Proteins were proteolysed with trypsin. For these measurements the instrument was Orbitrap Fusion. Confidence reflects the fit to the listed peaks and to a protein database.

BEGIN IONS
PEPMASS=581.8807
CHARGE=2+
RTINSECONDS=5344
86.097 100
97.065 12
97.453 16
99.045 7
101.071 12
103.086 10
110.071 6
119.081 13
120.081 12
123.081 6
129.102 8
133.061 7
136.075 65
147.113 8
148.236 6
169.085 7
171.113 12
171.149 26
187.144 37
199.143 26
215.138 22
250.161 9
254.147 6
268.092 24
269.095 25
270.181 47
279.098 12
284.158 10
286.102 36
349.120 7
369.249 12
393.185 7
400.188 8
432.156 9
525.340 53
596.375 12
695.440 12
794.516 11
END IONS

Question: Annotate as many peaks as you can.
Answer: 147.113 [y1 +K] | 525.340 [y5] | 596.375 [y6 +A] | 695.440 [y7 +V] | 794.516 [y8 +V] | 199.143 [b2 +VV] | 270.181 [b3 +A] | 369.249 [b4 +V] | 129.102 [y1-H2O] | 171.149 [a2] | 171.113 [internal-VA] | 86.097 [imm L/I]

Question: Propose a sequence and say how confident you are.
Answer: VVAVVVAPPALK - 0.99

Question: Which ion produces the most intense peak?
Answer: The signal at m/z 86.097 corresponds to imm L/I, namely the immonium ion of leucine or isoleucine.

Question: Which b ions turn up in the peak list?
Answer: b2, b3 and b4.

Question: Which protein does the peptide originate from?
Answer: uracil phosphoribosyltransferase (CHLRE_11g467778v5, A0A2K3D7Z5), residues 209 to 220.